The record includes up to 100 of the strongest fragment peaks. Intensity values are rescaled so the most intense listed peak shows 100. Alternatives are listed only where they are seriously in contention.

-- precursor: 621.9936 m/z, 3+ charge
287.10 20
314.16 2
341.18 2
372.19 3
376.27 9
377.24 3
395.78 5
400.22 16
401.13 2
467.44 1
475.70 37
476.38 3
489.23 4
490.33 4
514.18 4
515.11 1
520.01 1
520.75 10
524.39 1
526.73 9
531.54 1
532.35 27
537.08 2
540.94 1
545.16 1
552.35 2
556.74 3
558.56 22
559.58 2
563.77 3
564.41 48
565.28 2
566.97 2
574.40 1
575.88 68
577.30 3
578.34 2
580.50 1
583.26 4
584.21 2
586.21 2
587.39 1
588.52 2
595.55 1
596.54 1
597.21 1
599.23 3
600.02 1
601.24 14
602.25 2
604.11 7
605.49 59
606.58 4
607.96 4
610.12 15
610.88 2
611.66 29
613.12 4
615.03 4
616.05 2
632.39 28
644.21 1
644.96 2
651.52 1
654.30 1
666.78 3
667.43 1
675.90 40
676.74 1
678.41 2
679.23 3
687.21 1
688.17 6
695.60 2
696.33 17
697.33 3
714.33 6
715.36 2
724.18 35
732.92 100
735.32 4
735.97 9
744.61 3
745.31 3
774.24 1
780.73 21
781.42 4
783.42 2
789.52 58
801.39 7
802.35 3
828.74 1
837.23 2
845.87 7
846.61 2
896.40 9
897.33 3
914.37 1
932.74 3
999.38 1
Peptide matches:
1. [+42.0106]-MILNSLSLC[+57.0215]YHNK[+229.1629] [almost certain]
Mods: acetylation on the N-terminus, carbamidomethylation on C9 and a TMT 6/10/11-plex tag on K13
Formula: C79[13C]4H135N20[15N]O23S2
Monoisotopic mass: 1862.9586 Da
Mass error: +0.2 ppm
Protein match: tRNA-dihydrouridine(20) synthase [NAD(P)+]-like (DUS2, Q9NX74)
Protein positions: 1-13
Neutral mass: 1862.959 Da
Peak annotations: b_2 (287.10), y_3^2+ (314.16), a_3 (372.19), y_1 (376.27), y_1 isotope (377.24), b_3 (400.22), b_3 isotope (401.13), y_5^2+ (475.70), y_2 (490.33), b_4 (514.18), b_4 isotope (515.11), y_11^3+ (526.73), y_6^2+ (532.35), y_12^3+ (564.41), y_7^2+ (575.88), b_5-H2O (583.26), b_5-H2O isotope (584.21), b_5 (601.24), b_5 isotope (602.25), y_8^2+ (632.39), y_9^2+ (675.90), b_6-H2O (696.33), b_6 (714.33), b_6 isotope (715.36), y_10^2+ (732.92), b_12-H2O^2+ (735.97), y_11^2+ (789.52), b_7 (801.39), b_7 isotope (802.35), b_8-H2O (896.40), b_8-H2O isotope (897.33)

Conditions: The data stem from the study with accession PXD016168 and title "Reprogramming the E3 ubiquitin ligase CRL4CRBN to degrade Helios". Sample species: Homo sapiens. Sample details: run type: fraction series; strain: Jurkat; material: cells; health: T-cell acute lymphoblastic leukemia cell line; time: 4 hours; tmt channels: vehicle (DMSO) x3, ALV1 1 µM, ALV2 1 µM; fraction: 1. For digestion, trypsin was used. Instrument = Orbitrap Fusion Lumos; fragmentation = CID. Fragments were measured at unit resolution, so match them within 0.5 m/z.